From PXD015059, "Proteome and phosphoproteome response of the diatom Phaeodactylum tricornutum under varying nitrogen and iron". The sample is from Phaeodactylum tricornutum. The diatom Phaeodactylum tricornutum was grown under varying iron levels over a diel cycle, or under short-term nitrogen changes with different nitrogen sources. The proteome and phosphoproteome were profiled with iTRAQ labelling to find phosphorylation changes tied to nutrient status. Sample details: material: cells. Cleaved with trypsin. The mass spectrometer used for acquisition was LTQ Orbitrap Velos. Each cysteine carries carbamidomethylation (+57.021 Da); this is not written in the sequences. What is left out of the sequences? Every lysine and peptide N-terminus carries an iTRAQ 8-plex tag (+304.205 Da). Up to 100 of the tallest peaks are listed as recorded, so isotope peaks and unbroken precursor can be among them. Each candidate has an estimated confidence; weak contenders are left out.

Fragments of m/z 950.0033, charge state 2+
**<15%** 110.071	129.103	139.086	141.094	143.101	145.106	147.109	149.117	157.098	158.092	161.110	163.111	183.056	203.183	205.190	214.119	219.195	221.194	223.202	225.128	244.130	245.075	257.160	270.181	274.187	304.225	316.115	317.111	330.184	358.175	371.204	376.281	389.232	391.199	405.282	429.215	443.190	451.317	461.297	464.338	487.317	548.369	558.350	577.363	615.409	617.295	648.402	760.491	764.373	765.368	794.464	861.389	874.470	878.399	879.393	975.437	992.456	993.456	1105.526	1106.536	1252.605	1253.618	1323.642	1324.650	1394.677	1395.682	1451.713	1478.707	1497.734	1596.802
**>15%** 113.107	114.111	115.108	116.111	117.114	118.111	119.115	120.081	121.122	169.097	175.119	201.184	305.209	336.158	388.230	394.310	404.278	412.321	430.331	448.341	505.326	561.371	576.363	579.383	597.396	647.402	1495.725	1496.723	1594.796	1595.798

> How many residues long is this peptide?
Its length is 15 residues.

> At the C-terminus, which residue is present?
It is arginine (R).

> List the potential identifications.
VTAAFLNNFGGDNVR 0.99

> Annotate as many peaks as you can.
121.122 tag reporter; 116.111 tag reporter; 117.114 tag reporter; 113.107 tag reporter; 114.111 tag reporter; 115.108 tag reporter; 119.115 tag reporter; 404.278 b1; 388.230 y3; 118.111 tag reporter; 175.119 y1; 1495.725 y14; 305.209 cleaved tag; 1496.723 y14 iso1; 576.363 b3; 647.402 b4; 505.326 b2; 1323.642 y12; 1252.605 y11; 1105.526 y10; 376.281 a1; 1497.734 y14 iso2; 1394.677 y13; 1324.650 y12 iso1; 794.464 b5; 1395.682 y13 iso1; 371.204 y3-NH3; 992.456 y9; 764.373 y7; 878.399 y8; 389.232 y3 iso1; 548.369 a3; 487.317 b2-H2O; 1106.536 y10 iso1; 861.389 y8-NH3; 391.199 internal TAAF; 617.295 y6; 1253.618 y11 iso1; 244.130 internal TAA; 975.437 y9-NH3; 158.092 y1-NH3; 993.456 y9 iso1; 1478.707 y14-NH3; 648.402 b4 iso1; 274.187 y2; 558.350 b3-H2O; 257.160 y2-NH3; 405.282 b1 iso1; 577.363 b3 iso1

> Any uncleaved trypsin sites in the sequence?
No site was missed.

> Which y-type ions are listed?
y1, y2, y3, y6, y7, y8, y9, y10, y11, y12, y13 and y14.